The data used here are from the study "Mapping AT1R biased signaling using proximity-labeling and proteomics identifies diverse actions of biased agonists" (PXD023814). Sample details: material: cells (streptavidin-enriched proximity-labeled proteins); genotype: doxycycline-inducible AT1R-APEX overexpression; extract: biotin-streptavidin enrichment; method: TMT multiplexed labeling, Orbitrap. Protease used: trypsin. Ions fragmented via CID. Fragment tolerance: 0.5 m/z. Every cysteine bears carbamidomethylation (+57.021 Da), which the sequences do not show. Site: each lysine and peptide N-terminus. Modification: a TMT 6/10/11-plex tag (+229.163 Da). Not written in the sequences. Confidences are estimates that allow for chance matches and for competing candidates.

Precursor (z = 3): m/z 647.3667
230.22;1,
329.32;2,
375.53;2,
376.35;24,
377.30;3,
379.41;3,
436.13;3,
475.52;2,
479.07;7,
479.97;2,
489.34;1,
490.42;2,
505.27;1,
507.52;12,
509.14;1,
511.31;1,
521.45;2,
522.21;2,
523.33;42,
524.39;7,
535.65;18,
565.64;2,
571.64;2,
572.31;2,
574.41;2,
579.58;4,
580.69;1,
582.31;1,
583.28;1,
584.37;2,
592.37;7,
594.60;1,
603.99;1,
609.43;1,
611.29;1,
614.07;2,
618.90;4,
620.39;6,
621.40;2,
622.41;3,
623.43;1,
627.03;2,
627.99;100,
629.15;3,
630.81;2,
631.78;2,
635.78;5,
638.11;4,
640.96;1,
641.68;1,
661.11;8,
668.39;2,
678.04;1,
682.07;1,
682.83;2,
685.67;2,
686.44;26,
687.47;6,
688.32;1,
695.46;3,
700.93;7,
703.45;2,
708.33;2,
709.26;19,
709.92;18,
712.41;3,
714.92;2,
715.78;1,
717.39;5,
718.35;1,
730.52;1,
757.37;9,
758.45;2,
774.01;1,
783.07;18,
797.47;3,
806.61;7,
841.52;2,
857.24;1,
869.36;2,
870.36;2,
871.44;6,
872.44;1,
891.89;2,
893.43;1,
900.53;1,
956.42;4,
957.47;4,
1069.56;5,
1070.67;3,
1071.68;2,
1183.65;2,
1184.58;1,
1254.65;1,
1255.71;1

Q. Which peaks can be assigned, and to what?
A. 376.35 is y1, 377.30 is y1 M+1, 523.33 is y2, 524.39 is y2 M+1, 535.65 is b7++, 592.37 is b8++, 618.90 is b9-H2O++, 627.99 is b9++, 668.39 is y3-H2O, 686.44 is y3, 687.47 is y3 M+1, 695.46 is b4-NH3, 709.26 is b10++, 712.41 is b4, 757.37 is y4, 758.45 is y4 M+1, 783.07 is b11++, 871.44 is y5, 872.44 is y5 M+1, 956.42 is b6, 1069.56 is b7, 1070.67 is b7 M+1, 1183.65 is b8, 1184.58 is b8 M+1

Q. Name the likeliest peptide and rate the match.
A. IQLQEDINAYFK (0.99)